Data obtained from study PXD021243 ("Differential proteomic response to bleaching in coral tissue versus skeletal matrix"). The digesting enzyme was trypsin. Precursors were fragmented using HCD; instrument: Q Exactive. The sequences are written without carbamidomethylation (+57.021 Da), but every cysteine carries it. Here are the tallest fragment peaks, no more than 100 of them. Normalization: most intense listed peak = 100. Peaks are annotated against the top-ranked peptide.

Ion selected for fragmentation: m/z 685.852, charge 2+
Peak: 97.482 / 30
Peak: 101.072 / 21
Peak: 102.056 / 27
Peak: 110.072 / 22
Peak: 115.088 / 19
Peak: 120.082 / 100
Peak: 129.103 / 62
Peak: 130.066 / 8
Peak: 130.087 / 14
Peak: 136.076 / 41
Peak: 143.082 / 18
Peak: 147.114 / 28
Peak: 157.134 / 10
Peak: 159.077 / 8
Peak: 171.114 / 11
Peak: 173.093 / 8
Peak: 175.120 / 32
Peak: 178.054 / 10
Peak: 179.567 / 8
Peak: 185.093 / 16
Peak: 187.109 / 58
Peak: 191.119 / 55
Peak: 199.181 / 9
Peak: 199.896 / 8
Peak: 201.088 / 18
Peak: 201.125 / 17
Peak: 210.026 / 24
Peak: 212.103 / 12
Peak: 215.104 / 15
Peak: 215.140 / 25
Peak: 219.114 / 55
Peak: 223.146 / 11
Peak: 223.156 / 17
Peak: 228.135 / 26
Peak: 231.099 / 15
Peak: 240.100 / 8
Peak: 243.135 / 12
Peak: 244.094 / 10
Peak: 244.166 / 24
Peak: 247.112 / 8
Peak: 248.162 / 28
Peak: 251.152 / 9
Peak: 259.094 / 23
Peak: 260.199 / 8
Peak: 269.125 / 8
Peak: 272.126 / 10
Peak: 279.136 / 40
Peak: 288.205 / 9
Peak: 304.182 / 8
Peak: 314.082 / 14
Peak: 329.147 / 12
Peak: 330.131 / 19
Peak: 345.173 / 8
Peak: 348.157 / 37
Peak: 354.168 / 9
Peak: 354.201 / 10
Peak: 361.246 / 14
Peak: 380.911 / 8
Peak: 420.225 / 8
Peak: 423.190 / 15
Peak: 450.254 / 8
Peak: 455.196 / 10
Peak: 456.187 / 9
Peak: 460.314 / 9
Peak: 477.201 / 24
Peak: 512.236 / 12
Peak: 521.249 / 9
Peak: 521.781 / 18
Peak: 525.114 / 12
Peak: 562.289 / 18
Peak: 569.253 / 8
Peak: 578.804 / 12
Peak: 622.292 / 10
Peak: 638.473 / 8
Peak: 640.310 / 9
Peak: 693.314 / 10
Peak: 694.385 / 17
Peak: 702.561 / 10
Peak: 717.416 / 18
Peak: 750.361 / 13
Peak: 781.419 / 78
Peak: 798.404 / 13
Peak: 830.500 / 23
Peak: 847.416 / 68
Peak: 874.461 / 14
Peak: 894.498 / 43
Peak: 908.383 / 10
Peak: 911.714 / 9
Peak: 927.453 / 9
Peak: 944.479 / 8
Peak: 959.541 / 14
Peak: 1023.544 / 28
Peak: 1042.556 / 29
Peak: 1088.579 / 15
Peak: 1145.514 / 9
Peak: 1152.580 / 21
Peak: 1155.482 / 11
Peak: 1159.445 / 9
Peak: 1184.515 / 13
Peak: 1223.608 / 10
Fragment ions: 147.11 (y1 +K); 248.16 (y2 +T); 361.25 (y3 +L); 460.31 (y4 +V); 694.39 (y6 +SM(ox)); 781.42 (y7 +S); 894.50 (y8 +I); 1023.54 (y9 +E); 1152.58 (y10 +E); 219.11 (b2 +FA); 348.16 (b3 +E); 477.20 (b4 +E); 129.10 (y1-H2O); 130.09 (y1-NH3); 717.42 (y7-CH4SO); 830.50 (y8-CH4SO); 959.54 (y9-CH4SO); 191.12 (a2); 330.13 (internal AEE); 102.06 (immonium E); 120.08 (immonium F)
Candidate: FAEEISSM(ox)VLTK (confidence 0.99)
Termini: one end was not made by the enzyme
Stretches of unproven order: F1-A2, S7-M8